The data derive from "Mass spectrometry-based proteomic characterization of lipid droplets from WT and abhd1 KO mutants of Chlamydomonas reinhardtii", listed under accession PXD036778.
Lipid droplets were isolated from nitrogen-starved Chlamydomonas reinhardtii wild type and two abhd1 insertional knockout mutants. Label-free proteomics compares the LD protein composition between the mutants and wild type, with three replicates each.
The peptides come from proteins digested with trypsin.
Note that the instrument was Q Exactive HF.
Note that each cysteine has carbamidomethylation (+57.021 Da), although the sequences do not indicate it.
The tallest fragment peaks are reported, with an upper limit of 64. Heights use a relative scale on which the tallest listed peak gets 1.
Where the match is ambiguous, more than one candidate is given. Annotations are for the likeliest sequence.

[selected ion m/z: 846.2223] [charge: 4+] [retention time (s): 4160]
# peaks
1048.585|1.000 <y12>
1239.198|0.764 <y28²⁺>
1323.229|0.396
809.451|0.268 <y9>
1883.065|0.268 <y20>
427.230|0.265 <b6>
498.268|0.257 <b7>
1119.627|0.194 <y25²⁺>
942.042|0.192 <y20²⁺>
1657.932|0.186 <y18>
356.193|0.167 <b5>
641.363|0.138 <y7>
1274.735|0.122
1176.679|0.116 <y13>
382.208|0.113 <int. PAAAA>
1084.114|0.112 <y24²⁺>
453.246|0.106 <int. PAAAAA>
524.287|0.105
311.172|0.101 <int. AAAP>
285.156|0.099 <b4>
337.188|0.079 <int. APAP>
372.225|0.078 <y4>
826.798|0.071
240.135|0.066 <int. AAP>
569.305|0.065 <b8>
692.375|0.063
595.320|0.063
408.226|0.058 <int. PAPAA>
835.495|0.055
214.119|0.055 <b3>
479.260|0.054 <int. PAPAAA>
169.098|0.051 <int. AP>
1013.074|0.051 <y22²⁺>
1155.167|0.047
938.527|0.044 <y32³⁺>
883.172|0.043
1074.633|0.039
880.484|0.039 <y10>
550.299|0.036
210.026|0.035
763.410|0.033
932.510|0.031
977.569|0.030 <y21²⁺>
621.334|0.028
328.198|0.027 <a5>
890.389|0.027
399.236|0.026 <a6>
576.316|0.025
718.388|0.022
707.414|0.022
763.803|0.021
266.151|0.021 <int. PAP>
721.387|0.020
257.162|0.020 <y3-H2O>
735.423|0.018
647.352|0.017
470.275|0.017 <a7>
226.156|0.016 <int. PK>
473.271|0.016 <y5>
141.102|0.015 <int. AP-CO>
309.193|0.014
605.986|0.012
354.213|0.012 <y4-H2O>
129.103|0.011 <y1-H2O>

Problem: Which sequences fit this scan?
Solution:
* AAAAAAAAPAPAPAAAAAAAPKPVADVKPAAPAPATPAGK [0.99]

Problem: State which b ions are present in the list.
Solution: b3, b4, b5, b6, b7 and b8.

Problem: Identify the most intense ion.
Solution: The m/z 1048.585 peak is y12, meaning the last 12 residues (PAAPAPATPAGK), charge 1+.